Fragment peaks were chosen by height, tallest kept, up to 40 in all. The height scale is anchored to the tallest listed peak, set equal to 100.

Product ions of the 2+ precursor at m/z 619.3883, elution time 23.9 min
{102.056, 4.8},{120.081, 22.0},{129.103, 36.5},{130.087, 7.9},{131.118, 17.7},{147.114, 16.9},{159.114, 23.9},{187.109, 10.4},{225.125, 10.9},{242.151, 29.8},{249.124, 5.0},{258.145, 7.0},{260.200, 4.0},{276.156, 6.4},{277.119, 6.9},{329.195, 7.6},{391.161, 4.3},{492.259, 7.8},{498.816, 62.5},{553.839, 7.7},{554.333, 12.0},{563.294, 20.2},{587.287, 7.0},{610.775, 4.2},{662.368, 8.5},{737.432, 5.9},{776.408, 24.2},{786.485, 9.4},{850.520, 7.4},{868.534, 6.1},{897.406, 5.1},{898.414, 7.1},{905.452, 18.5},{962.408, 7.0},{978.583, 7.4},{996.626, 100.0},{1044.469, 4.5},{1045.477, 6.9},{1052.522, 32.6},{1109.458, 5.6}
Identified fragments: 147.114 y1 +K | 260.200 y2 +I | 786.485 y7 | 996.626 y9 +PL | 498.816 y9++ | 242.151 b2 +IQ | 978.583 b9 | 129.103 y1-H2O | 130.087 y1-NH3 | 553.839 y10-H2O++ | 554.333 y10-NH3++ | 225.125 b2-NH3
Candidates, best first:
#1 IQPLGDRVVIK (prob. 80%)
Neutral mass: 1236.762 Da

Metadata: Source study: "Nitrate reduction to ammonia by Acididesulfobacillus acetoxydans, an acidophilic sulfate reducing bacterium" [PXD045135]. organism=Acididesulfobacillus acetoxydans. Recorded for this sample: strain: DSM 29876; material: cells; medium: anoxic basal medium with glycerol and yeast extract; time: mid-exponential phase; treatment: sulfate as electron acceptor (20 mM sulfate). Enzyme: trypsin. Recorded with HCD fragmentation (instrument: Orbitrap Exploris 480).